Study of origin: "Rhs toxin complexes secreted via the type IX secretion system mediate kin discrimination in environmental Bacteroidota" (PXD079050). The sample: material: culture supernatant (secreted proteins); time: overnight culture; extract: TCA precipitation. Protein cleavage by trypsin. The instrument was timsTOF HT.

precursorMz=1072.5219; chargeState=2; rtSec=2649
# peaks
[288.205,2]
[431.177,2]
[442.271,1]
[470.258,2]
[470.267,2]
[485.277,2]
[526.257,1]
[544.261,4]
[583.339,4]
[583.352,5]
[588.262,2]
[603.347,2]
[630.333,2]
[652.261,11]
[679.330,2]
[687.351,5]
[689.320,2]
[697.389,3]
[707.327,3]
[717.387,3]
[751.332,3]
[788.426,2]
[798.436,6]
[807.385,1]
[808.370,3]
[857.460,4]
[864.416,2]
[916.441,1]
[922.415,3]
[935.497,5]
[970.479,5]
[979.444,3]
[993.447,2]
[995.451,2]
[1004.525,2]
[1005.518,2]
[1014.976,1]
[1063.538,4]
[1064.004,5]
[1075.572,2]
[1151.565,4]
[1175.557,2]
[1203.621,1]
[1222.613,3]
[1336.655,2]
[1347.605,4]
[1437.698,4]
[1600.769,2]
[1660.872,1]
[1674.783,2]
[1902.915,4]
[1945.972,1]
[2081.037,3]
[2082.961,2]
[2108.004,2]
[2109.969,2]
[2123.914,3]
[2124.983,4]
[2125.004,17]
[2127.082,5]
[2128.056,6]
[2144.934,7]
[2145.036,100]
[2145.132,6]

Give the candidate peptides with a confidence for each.
ETAEIYTNASEFANESVIR
Confidence: very high, 99%

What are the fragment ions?
935.497: y8
1064.004: precursor-NH3^2
1151.565: y10
544.261: b5
1437.698: y13
717.387: y6
707.327: b6
1222.613: y11
808.370: b7
922.415: b8
431.177: b4
679.330: a6
788.426: y7
689.320: b6-H2O
1600.769: y14
603.347: y5
1336.655: y12
993.447: b9
288.205: y2
526.257: b5-H2O
Likely co-fragmented peptide: IEAGVINTGDPVDIVGM[Oxidation]GDEK (2+, m/z 1073.02): b5 470.258, y6 652.261, b7 697.389, y7 751.332, b8 798.436, y8 864.416, b10 970.479, y9 979.444, y11 1175.557, y13 1347.605, y19 1902.915